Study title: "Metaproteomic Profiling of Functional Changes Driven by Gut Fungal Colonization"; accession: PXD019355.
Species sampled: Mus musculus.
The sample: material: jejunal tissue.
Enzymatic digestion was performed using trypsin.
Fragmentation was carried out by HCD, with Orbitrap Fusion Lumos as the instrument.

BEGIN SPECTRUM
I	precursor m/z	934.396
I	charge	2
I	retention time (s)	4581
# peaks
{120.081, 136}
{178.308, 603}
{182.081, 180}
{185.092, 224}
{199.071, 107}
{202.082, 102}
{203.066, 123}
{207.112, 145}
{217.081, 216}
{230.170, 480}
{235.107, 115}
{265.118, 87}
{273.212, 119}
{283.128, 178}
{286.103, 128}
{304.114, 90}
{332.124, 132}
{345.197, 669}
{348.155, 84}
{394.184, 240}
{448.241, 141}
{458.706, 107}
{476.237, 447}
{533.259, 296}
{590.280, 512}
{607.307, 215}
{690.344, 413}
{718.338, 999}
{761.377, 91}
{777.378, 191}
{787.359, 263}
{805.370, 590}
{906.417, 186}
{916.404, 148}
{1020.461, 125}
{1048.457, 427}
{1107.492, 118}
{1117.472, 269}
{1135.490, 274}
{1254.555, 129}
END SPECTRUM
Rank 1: (tmt)-DMGGQSENSFSDTTY
Chance of being right: 99%
Molecular formula: C74[13C]4H115N18[15N]O32S
Calculated monoisotopic mass: 1866.7781 Da
Share of listed intensity explained: 79%
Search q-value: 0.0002
Measured neutral mass: 1866.777 Da
Residues the ladder does not order: E7-N8, F10-T13
Matched peaks:
120.081 immonium F
182.081 y1
199.071 int(SE-H2O)
202.082 int(NS)
203.066 int(SD)
207.112 int(SF-CO)
217.081 int(SE)
230.170 whole tag
235.107 int(SF)
265.118 y2-H2O
283.128 y2
286.103 int(SDT-H2O)
304.114 int(SDT)
345.197 b1
448.241 a2
476.237 b2
533.259 b3
590.280 b4
690.344 a5
718.338 b5
777.378 a6
787.359 b6-H2O
805.370 b6
916.404 b7-H2O
1020.461 a8
1048.457 b8
1107.492 a9
1117.472 b9-H2O
1135.490 b9